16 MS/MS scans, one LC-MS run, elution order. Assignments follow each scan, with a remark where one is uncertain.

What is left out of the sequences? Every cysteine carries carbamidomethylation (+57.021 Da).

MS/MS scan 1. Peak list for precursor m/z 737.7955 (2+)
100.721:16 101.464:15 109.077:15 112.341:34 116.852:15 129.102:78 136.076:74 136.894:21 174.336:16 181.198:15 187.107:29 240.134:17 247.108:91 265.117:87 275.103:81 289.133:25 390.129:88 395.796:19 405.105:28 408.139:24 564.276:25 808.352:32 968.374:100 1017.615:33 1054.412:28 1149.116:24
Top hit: EYDVCEDCKEK
Match probability: 0.90
PTMs: only the fixed ones
Elemental formula: C59H91N15O25S2
Intensity explained: 62%
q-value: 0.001
Annotated peaks: 968.374 is y7, 390.129 is b3-H2O, 265.117 is a2, 275.103 is b2-H2O, 129.102 is y1-H2O, 136.076 is immonium Y, 808.352 is y6, 405.105 is int(CED), 564.276 is y4, 289.133 is int(CK), 408.139 is b3

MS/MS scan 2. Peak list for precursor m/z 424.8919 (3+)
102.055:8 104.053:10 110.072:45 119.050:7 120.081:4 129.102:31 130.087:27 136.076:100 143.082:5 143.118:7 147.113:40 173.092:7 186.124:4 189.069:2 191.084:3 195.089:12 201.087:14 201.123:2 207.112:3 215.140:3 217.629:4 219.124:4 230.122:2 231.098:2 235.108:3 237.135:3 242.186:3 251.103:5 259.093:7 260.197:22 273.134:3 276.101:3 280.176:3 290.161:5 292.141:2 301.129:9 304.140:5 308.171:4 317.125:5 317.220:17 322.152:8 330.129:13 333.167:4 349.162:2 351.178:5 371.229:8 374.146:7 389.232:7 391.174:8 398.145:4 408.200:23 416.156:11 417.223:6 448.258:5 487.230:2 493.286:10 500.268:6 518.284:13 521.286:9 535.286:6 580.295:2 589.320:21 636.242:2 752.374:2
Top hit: NVHGIYAEELK
Match probability: 0.99
PTMs: none
Elemental formula: C57H89N15O18
Intensity explained: 72%
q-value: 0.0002
Annotated peaks: 136.076 is immonium Y, 110.072 is immonium H, 147.113 is y1, 129.102 is y1-H2O, 130.087 is y1-NH3, 408.200 is b4, 260.197 is y2, 589.320 is y5, 201.087 is int(AE), 330.129 is int(AEE), 518.284 is y4, 195.089 is int(HG), 493.286 is a5, 521.286 is b5, 371.229 is y3-H2O, 102.055 is immonium E, 391.174 is b4-NH3, 173.092 is int(AE-CO), 259.093 is int(EE), 500.268 is y4-H2O, 351.178 is b3, 308.171 is int(HGI), 333.167 is b3-H2O, 186.124 is a2, 207.112 is int(YA-CO), 242.186 is y2-H2O, 237.135 is int(VH), 235.108 is int(YA), 231.098 is int(EE-CO)
Probable co-eluting peptide: DYHYGTSMGLK, 3+, precursor 424.53. Ions: 317.220 is y3, 416.156 is b3, 448.258 is y4, 636.242 is b5

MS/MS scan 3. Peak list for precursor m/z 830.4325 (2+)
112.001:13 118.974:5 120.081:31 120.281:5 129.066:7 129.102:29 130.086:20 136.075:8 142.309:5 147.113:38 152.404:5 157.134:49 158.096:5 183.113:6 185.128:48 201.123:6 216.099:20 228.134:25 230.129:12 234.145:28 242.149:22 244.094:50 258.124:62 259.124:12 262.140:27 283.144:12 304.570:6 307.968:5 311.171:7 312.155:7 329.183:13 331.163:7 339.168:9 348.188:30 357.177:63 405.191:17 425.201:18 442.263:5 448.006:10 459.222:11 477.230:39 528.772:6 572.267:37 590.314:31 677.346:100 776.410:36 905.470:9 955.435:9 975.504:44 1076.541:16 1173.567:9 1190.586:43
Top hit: LAGDLNTAQVSLENSK
Match probability: 0.99
PTMs: none
Elemental formula: C69H118N20O27
Intensity explained: 65%
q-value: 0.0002
Annotated peaks: 677.346 is y6, 357.177 is b4, 244.094 is int(EN), 157.134 is a2, 185.128 is b2, 975.504 is y9, 477.230 is y4, 147.113 is y1, 776.410 is y7, 590.314 is y5, 348.188 is y3, 129.102 is y1-H2O, 234.145 is y2, 228.134 is int(LN), 242.149 is b3, 130.086 is y1-NH3, 216.099 is int(NT), 329.183 is a4, 459.222 is y4-H2O, 1173.567 is y11-NH3, 339.168 is b4-H2O, 129.066 is int(AG), 331.163 is y3-NH3, 201.123 is int(SL), 183.113 is int(SL-H2O)

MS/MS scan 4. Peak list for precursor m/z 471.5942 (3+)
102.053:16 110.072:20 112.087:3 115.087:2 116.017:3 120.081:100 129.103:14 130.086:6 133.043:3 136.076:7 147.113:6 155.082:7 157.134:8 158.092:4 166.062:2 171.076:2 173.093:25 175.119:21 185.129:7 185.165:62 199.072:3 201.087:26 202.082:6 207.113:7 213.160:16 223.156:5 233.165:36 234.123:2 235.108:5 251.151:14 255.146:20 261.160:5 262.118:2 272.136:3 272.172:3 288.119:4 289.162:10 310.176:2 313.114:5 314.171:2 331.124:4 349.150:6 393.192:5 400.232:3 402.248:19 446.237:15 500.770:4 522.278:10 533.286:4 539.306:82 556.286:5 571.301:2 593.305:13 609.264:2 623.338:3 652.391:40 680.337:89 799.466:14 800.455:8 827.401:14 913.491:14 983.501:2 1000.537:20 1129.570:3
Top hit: VLAESNFIHLNR
Match probability: 0.99
PTMs: none
Elemental formula: C63H101N19O18
Intensity explained: 70%
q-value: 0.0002
Annotated peaks: 120.081 is immonium F, 539.306 is y4, 185.165 is a2, 652.391 is y5, 233.165 is int(FI-CO), 201.087 is int(AE), 173.093 is int(AE-CO), 175.119 is y1, 110.072 is immonium H, 1000.537 is y8, 402.248 is y3, 213.160 is b2, 913.491 is y7, 799.466 is y6, 251.151 is int(IH), 289.162 is y2, 522.278 is y4-NH3, 157.134 is int(LA-CO), 185.129 is int(LA), 349.150 is int(SNF), 202.082 is int(SN), 556.286 is y9-H2O^2+, 223.156 is int(IH-CO), 313.114 is int(ESN-H2O), 261.160 is int(FI), 158.092 is y1-NH3, 331.124 is int(ESN), 288.119 is int(AES), 500.770 is y8^2+, 272.136 is y2-NH3, 400.232 is y6^2+, 112.087 is immonium R-NH3, 1129.570 is y9, 262.118 is int(NF), 234.123 is int(NF-CO), 314.171 is int(LAE), 983.501 is y8-NH3

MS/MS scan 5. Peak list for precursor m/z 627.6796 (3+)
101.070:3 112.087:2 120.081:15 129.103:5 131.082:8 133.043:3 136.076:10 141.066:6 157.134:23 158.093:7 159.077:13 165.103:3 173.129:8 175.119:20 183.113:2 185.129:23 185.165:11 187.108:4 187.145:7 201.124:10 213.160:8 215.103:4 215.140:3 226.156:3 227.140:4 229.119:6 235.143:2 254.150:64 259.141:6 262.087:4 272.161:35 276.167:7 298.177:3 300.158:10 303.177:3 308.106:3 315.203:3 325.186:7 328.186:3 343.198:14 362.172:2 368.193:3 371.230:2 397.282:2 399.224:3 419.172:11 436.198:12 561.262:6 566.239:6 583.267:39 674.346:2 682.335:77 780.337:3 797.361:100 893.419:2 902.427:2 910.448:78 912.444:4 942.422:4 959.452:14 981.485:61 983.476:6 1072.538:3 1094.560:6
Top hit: IVIALGGNALGNNLEEQR
Match probability: 0.90
PTMs: none
Elemental formula: C80H137N25O27
Intensity explained: 10%
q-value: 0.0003
Annotated peaks: 175.119 is y1, 959.452 is y8, 185.165 is a2, 213.160 is b2, 158.093 is y1-NH3, 561.262 is y4, 942.422 is y8-NH3, 303.177 is y2, 101.070 is immonium Q, 1072.538 is y9, 674.346 is y5, 902.427 is y7, 112.087 is immonium R-NH3, 397.282 is b4
Probable co-eluting peptide: ASLALDVFCTR, 2+, precursor 626.82. Ions: 159.077 is b2, 272.161 is b3, 276.167 is y2, 343.198 is b4, 436.198 is y3, 583.267 is y4, 682.335 is y5, 797.361 is y6, 910.448 is y7, 981.485 is y8, 1094.560 is y9

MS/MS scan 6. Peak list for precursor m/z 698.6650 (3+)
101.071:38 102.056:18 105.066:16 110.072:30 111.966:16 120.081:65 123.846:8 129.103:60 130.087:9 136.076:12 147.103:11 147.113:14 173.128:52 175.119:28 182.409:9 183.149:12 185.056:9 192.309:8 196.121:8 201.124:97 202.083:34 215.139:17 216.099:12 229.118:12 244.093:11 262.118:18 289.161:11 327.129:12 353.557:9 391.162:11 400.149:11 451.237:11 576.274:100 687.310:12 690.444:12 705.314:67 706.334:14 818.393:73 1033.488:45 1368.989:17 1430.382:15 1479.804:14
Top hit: SNENFLDLQSQLEGTENR
Match probability: 0.90
PTMs: none
Elemental formula: C86H136N26O35
Intensity explained: 62%
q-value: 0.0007
Annotated peaks: 576.274 is y5, 201.124 is int(LD-CO), 818.393 is y7, 705.314 is b6, 120.081 is immonium F, 1033.488 is y9, 101.071 is immonium Q, 202.083 is b2, 175.119 is y1, 102.056 is immonium E, 262.118 is int(NF), 229.118 is int(LD), 687.310 is b6-H2O, 216.099 is int(QS), 289.161 is y2, 244.093 is int(NE), 391.162 is int(ENF), 185.056 is b2-NH3

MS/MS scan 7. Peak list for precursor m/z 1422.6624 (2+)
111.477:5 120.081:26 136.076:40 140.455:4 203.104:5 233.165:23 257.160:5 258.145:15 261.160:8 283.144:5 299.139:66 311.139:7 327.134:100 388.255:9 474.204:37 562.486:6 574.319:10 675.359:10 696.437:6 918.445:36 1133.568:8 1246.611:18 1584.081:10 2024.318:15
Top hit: YYFITTEDDSSYINTINETGEIQK
Match probability: 0.90
PTMs: none
Elemental formula: C126H186N28O47
Intensity explained: 88%
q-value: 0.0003
Annotated peaks: 327.134 is b2, 299.139 is a2, 136.076 is immonium Y, 474.204 is b3, 918.445 is y8, 120.081 is immonium F, 233.165 is int(FI-CO), 1246.611 is y11, 258.145 is y2-NH3, 675.359 is y6, 574.319 is y5, 388.255 is y3, 261.160 is int(FI), 311.139 is int(YF), 283.144 is int(YF-CO), 203.104 is int(TT), 257.160 is y2-H2O

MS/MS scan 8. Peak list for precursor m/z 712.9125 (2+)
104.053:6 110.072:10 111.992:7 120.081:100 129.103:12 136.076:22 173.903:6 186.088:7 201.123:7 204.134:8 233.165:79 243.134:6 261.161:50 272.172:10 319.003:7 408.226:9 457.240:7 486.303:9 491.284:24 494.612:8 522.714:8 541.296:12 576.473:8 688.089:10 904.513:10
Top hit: FIFITGGVVSSLGK
Match probability: 0.90
PTMs: none
Elemental formula: C68H109N15O18
Intensity explained: 68%
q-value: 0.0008
Annotated peaks: 120.081 is immonium F, 233.165 is a2, 261.161 is b2, 491.284 is y5, 129.103 is y1-H2O, 904.513 is y10, 408.226 is b3, 204.134 is y2, 201.123 is int(SL)

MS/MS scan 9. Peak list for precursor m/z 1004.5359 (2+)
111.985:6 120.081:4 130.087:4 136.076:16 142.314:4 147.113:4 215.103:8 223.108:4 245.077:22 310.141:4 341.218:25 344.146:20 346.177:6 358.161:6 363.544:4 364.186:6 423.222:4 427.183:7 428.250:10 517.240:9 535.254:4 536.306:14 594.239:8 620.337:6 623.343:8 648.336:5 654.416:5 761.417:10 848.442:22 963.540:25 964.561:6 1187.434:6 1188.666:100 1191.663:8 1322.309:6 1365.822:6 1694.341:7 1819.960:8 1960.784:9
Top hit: VDELSYIPGAPPDLISPPK
Match probability: 0.90
PTMs: none
Elemental formula: C93H146N20O29
Intensity explained: 67%
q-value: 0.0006
Annotated peaks: 1188.666 is y12, 341.218 is y3, 963.540 is y9, 245.077 is int(DE), 344.146 is b3, 136.076 is immonium Y, 536.306 is int(PPDLI), 428.250 is y4, 623.343 is int(PPDLIS), 215.103 is b2, 346.177 is int(LSY-H2O), 364.186 is int(LSY), 358.161 is int(DEL), 654.416 is y6, 423.222 is int(PPDL), 535.254 is int(PGAPPD), 147.113 is y1, 310.141 is int(PPD), 130.087 is y1-NH3

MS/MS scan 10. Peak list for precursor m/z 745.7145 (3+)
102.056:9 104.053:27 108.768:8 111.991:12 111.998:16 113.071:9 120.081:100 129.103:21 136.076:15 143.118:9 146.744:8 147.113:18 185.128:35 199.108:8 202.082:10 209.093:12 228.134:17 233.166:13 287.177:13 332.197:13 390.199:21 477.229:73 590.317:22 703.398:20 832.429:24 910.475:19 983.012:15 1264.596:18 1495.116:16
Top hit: IAFLTEPESGMNLELISNEK
Match probability: 0.90
PTMs: none
Elemental formula: C98H159N23O34S
Intensity explained: 64%
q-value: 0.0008
Annotated peaks: 120.081 is immonium F, 477.229 is y4, 185.128 is b2, 104.053 is immonium M, 590.317 is y5, 390.199 is y3, 129.103 is y1-H2O, 703.398 is y6, 147.113 is y1, 228.134 is int(NL), 332.197 is b3, 202.082 is int(SN), 102.056 is immonium E

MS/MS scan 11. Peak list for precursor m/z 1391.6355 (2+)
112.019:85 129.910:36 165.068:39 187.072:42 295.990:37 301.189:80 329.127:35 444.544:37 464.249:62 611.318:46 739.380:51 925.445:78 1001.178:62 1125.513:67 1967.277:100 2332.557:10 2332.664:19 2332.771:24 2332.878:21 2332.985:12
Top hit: ALSDACTYAGLEYEIAEGEGAFYGPK
Match probability: 0.60
Annotated peaks: 301.189 is y3, 925.445 is y9, 1125.513 is y11, 464.249 is y4, 739.380 is y7, 611.318 is y5, 187.072 is int(DA)

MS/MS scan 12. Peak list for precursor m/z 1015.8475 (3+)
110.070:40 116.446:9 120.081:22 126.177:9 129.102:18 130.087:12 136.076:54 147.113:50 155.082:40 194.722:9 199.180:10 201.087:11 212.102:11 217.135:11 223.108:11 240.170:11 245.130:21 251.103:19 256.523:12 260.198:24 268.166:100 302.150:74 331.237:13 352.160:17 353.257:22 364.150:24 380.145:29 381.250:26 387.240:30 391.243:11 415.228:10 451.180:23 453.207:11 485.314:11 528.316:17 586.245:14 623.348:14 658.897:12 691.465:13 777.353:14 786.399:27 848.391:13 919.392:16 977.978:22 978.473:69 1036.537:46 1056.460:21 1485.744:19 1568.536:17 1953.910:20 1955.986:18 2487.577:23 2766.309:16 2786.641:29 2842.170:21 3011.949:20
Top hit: FPGLISYEALPGGGTTDYAVHIYYEALK
Match probability: 0.90
PTMs: none
Elemental formula: C144H209N31O42
Intensity explained: 56%
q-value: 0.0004
Annotated peaks: 268.166 is int(PGL), 302.150 is b3, 136.076 is immonium Y, 147.113 is y1, 1036.537 is y8, 110.070 is immonium H, 387.240 is a4, 380.145 is int(SYE), 786.399 is y6, 381.250 is int(PGLI), 364.150 is int(YEA), 260.198 is y2, 451.180 is int(SYEA), 977.978 is y18^2+, 120.081 is immonium F, 245.130 is b2, 129.102 is y1-H2O, 528.316 is b5, 623.348 is y5, 331.237 is y3, 130.087 is y1-NH3, 217.135 is a2, 212.102 is int(PGG), 415.228 is b4

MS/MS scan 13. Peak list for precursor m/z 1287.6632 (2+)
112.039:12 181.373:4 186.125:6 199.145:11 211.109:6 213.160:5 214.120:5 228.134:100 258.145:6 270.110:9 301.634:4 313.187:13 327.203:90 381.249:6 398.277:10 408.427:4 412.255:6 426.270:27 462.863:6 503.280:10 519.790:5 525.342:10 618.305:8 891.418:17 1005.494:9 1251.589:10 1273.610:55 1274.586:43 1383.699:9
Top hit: LNVVVLDGYTLNPGDLSWDNLEK
Match probability: 0.90
PTMs: none
Elemental formula: C116H180N28O38
Intensity explained: 78%
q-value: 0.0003
Annotated peaks: 228.134 is b2, 327.203 is b3, 1273.610 is y11, 426.270 is b4, 891.418 is y7, 313.187 is int(NVV), 199.145 is int(VV), 398.277 is a4, 503.280 is y4, 525.342 is b5, 270.110 is int(PGD), 618.305 is y5, 186.125 is int(NV-CO), 211.109 is b2-NH3, 412.255 is int(NVVV), 258.145 is y2-H2O, 214.120 is int(NV), 213.160 is int(VL)

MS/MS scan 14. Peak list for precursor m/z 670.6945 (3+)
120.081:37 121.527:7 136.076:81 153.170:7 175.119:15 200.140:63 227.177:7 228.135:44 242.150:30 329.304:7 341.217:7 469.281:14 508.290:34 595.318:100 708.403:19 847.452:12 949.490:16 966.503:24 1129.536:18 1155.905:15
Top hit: NIIQLLADYGSNISGLYR
Match probability: 0.90
PTMs: none
Elemental formula: C90H144N24O28
Intensity explained: 82%
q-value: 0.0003
Annotated peaks: 595.318 is y5, 136.076 is immonium Y, 200.140 is a2, 228.135 is b2, 508.290 is y4, 242.150 is int(IQ), 966.503 is y9, 708.403 is y6, 949.490 is y9-NH3, 175.119 is y1, 469.281 is b4, 227.177 is int(II), 341.217 is b3

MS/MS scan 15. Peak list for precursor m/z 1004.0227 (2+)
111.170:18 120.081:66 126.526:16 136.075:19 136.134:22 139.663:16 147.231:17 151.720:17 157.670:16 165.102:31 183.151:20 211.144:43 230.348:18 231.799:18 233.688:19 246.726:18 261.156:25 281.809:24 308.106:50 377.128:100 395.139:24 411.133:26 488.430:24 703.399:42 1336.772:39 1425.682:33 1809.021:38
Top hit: FCSYIPLFYIESILNK
Match probability: 0.90
PTMs: only the fixed ones
Elemental formula: C97H143N19O25S
Intensity explained: 57%
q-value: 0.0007
Annotated peaks: 377.128 is b3-H2O, 120.081 is immonium F, 308.106 is b2, 211.144 is int(IP), 703.399 is y6, 1336.772 is y11, 411.133 is int(CSY), 261.156 is y2, 395.139 is b3, 183.151 is int(IP-CO), 136.075 is immonium Y

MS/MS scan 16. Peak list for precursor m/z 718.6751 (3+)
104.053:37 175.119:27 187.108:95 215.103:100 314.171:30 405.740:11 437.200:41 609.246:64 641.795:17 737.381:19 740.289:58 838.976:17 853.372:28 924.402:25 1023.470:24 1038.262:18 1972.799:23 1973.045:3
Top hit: DVVLNSGSEMVVAIMGDMMR
Match probability: 0.90
PTMs: none
Elemental formula: C88H152N24O30S4
Intensity explained: 83%
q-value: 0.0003
Annotated peaks: 215.103 is b2, 187.108 is a2, 609.246 is y5, 740.289 is y6, 437.200 is y3, 104.053 is immonium M, 314.171 is b3, 853.372 is y7, 175.119 is y1, 924.402 is y8, 1023.470 is y9

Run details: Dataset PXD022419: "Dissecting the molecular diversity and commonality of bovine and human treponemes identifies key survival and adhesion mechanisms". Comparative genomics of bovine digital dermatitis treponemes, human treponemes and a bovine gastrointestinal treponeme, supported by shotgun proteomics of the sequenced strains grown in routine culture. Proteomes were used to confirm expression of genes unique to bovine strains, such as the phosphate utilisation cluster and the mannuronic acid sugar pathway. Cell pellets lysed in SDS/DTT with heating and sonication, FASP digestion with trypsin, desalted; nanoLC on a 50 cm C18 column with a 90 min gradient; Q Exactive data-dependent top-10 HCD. The sample: organism: Treponema pedis; material: cell pellet. The proteins had been digested by trypsin. Data were collected on Q Exactive.